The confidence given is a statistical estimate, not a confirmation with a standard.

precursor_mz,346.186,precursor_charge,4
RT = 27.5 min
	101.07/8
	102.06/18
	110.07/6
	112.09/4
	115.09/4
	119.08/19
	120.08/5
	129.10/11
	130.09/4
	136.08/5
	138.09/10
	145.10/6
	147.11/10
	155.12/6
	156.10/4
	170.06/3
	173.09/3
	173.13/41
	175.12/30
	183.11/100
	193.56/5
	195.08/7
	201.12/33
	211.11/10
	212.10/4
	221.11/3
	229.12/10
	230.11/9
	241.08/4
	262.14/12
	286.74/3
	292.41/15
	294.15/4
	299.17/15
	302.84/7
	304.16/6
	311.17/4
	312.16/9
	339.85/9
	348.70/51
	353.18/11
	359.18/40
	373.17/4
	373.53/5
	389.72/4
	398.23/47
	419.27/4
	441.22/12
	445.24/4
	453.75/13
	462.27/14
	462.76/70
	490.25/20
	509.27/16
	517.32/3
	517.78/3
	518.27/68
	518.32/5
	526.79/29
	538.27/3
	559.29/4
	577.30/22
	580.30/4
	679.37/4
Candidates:
1. EVTQEVVRHER - 99%
Modified residues: none | Formula: C57H96N20O20 | Monoisotopic mass: 1380.7110 Da | Protein match: Envoplakin (EVPL, Q92817) | Position in protein: 1252-1262 | Protein's organism: Homo sapiens
Fragment assignments: y7++ = 462.76, y8-NH3++ = 518.27, y5++ = 348.70, y6++ = 398.23, a2 = 201.12, y1 = 175.12, y8++ = 526.79, a1 = 102.06, y4++ = 299.17, y7-H2O++ = 453.75, y3 = 441.22, b2-H2O = 211.11, b2 = 229.12, int. TQ = 230.11, b3-H2O = 312.16, Q immonium = 101.07, H immonium = 110.07, y2 = 304.16, int. TQ-H2O = 212.10, y5-NH3 = 679.37, y4-NH3 = 580.30, R-NH3 immonium = 112.09, y6-NH3++ = 389.72, y8-H2O++ = 517.78, y3++ = 221.11

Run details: Sample origin: Homo sapiens. Conditions of this sample: material: saliva; clinical group: healthy. The protease here was trypsin. Fragmentation by HCD.